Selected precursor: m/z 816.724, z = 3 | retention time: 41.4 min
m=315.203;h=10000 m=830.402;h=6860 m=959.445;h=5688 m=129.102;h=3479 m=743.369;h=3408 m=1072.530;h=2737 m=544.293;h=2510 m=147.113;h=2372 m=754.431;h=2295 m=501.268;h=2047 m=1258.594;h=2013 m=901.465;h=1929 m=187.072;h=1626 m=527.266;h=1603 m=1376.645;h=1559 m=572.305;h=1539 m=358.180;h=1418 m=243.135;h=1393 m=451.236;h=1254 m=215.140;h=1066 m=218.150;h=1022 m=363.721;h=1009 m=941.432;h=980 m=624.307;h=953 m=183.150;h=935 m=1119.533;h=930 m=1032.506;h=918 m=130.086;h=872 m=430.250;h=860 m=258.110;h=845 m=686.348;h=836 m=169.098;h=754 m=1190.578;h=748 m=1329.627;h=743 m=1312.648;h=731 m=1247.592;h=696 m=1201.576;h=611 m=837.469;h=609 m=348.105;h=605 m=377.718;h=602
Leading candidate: KMGINPIM[Oxidation]MSAGELESGNAGEPAK
Certainty: 99%
Matched intensity: 97%; Cleavages seen: 18 of 23; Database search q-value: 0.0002; Precursor neutral mass: 2447.150 Da; Order taken from the database: K1-I4, P6-I7, G20-E21
Annotated peaks:
129.102 → y1-H2O
130.086 → y1-NH3
147.113 → y1
169.098 → PA internal
187.072 → GE internal
215.140 → EL-CO internal
218.150 → y2
243.135 → EL internal
258.110 → AGE internal
315.203 → y3
358.180 → PIM[Oxidation] internal
377.718 → b7^2
430.250 → b4
451.236 → b8^2
501.268 → y5
527.266 → b5-NH3
544.293 → b5
572.305 → y6
624.307 → b12^2
686.348 → y7
743.369 → y8
754.431 → b7
830.402 → y9
837.469 → b8-CH4SO
901.465 → b8
941.432 → y10-H2O
959.445 → y10
1032.506 → b9
1072.530 → y11
1119.533 → b10
1190.578 → b11
1201.576 → y12
1247.592 → b12
1258.594 → y13
1312.648 → b13-CH4SO
1329.627 → y14
1376.645 → b13

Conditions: The digest was prepared with trypsin. Fragmented using HCD.